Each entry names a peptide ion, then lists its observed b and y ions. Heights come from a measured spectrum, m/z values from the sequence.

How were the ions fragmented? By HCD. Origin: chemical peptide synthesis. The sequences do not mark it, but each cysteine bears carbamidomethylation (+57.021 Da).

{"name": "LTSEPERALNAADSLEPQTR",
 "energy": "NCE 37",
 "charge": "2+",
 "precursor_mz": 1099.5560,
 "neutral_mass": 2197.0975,
 "mz_values": [175.119,215.139,276.167,501.278,630.321,771.405,813.410,830.437,884.447,1016.501,1087.538,1201.581,1253.648,1368.675,1385.702,1541.803,1568.792,1670.846,1697.834],
 "intensity_values": [330,130,110,999,90,70,120,869,270,150,170,220,60,519,120,60,60,130,200],
 "ann": ["y1","b2","y2","y4","y5","y14 2+","b7","y7","b8","y9","y10","y11","b12","b13","y13","y14","b15","y15","b16"]}

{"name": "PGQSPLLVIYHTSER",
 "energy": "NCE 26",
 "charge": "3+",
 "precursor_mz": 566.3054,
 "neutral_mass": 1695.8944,
 "mz_values": [155.081,175.119,283.140,315.154,370.172,396.685,453.227,492.241,502.762,559.304,580.309,629.300,664.372,693.393,707.888,771.917,792.363,792.461,800.428,905.448,905.545,1004.516],
 "intensity_values": [222,111,333,222,222,222,222,222,111,222,111,444,999,333,777,333,555,333,888,444,111,222],
 "ann": ["b2","y1","b3","y5 2+","b4","y6 2+","y7 2+","y4","y8 2+","y9 2+","b6","y5","y11 2+","b7","y12 2+","y13 2+","y6","b8","y14 2+","y7","b9","y8"]}

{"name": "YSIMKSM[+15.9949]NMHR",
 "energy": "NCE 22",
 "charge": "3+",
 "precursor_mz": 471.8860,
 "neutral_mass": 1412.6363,
 "mz_values": [175.119,251.103,312.178,396.168,460.215,525.736,582.278,625.794,704.297,791.329,919.424],
 "intensity_values": [21,189,21,11,158,368,883,999,11,63,21],
 "ann": ["y1","b2","y2","y6 2+","y7 2+","y8 2+","y9 2+","y10 2+","y5","y6","y7"]}